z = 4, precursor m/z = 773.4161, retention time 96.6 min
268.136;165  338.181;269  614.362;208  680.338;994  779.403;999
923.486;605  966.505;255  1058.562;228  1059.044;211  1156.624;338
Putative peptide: SHLVNEVPVLASPDLLSEVSEMKQDLIK
Certainty: weak
Competing matches: nothing close
Ion assignments:
y17(2+) 966.505
y19(2+) 1058.562
y21(2+) 1156.624
b3 338.181
b6 680.338
b7 779.403

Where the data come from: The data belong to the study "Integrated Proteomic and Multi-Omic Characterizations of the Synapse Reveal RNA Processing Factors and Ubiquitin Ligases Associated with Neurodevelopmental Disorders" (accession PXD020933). The study covers Homo sapiens and Mus musculus. Experimental condition: material: fetal cortex; time: third trimester; extract: postsynaptic density fraction. Cleaved with trypsin. MS instrument: Q Exactive | fragmentation: HCD.